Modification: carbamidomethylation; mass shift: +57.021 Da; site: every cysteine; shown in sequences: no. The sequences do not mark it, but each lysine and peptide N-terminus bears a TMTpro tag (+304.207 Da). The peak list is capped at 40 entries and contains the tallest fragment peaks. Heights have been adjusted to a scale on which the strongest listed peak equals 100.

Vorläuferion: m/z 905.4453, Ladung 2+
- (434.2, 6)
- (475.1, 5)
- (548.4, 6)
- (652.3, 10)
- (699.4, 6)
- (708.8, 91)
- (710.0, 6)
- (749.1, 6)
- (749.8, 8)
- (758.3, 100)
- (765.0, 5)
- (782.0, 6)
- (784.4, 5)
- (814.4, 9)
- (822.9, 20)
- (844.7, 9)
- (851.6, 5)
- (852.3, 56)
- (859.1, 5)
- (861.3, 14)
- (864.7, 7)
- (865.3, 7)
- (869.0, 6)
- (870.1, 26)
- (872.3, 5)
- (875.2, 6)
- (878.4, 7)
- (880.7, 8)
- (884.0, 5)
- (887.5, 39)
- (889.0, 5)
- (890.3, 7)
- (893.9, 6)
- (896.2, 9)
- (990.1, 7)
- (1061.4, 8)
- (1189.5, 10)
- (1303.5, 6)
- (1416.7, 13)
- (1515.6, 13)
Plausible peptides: {"ENPSEEAQNLVEF": "very likely"}
PTMs: only the fixed ones | Precursor mass error: +0.4 ppm | Measured neutral mass: 1808.876 Da
Matched peaks:
m/z 434.2: b1
m/z 548.4: b2
m/z 749.1: y6
m/z 861.3: b5
m/z 896.2: precursor-H2O^2
m/z 1061.4: b7
m/z 1189.5: b8
m/z 1303.5: b9
m/z 1416.7: b10
m/z 1515.6: b11

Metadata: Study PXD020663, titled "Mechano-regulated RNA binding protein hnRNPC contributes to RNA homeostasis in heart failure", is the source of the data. Sample origin: Homo sapiens. Digested with trypsin. MS instrument: Orbitrap Fusion Lumos | fragmentation: CID. Expect fragment mass errors of up to 0.5 m/z.